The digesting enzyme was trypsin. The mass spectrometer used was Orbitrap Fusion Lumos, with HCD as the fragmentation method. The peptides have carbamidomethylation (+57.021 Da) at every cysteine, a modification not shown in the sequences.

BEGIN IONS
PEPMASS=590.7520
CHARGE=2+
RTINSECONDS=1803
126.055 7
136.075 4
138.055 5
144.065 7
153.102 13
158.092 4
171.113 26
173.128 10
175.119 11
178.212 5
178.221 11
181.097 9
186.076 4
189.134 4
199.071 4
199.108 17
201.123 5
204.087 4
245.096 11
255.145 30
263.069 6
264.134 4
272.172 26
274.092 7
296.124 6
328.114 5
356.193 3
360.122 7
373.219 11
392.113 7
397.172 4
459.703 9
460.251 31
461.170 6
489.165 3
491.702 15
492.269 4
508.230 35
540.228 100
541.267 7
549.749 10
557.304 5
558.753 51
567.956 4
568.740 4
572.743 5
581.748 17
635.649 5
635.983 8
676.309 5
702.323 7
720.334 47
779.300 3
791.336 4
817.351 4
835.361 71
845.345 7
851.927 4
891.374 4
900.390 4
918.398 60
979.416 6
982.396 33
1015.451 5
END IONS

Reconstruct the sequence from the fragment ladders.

The precursor, m/z 590.7520 with charge state 2+, has neutral mass 1179.489 Da.

In the y series, reading runs from the C-terminus and begins at water plus a proton (19.018):
y1 175.119: +156.101 = R
y2 272.172: +97.053 = P
y3 373.219: +101.047 = T
y4 460.251: +87.032 = S
y6 720.334: +260.083 = possibly E + M
y7 835.361: +115.027 = D
y8 982.396: +147.035 = M(+15.99)
Between the last y ion and the whole peptide (MH+): 198.10 = possibly P + T

b series read N-terminus first; origin at a proton (1.007):
b2 199.108: +198.101 = possibly P + T
b4 461.170: +262.062 = possibly D + M(+15.99), or M + M

Putting the steps together: {198.101}M[Oxidation]D{260.083}STPR. This is not a full sequence.

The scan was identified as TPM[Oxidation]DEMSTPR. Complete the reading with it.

The gap of 198.101 is TP, calculated 198.100.
The gap of 260.083 is EM, calculated 260.083.
Total: 1179.490 Da calculated, 1179.489 Da from the precursor.

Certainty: confident
Annotated peaks: y1 = 175.119 | y2 = 272.172 | y3 = 373.219 | y4 = 460.251 | y6 = 720.334 | y7 = 835.361 | y8 = 982.396 | y8^2 = 491.702 | y9^2 = 540.228 | b2 = 199.108 | b4 = 461.170 | y1-NH3 = 158.092 | y2-NH3 = 255.145 | y3-NH3 = 356.193 | y6-H2O = 702.323 | y7-H2O = 817.351 | y8-CH4SO = 918.398 | y8-CH4SO^2 = 459.703 | y9-CH4SO = 1015.451 | y9-CH4SO^2 = 508.230 | b2-H2O = 181.097 | b4-CH4SO = 397.172 | a2 = 171.113 | precursor-CH4SO^2 = 558.753 | precursor-H2O^2 = 581.748 | internal PM[Oxidation] = 245.096 | internal M[Oxidation]D = 263.069 | internal PM[Oxidation]D = 360.122 | internal M[Oxidation]DE = 392.113 | internal PM[Oxidation]DE = 489.165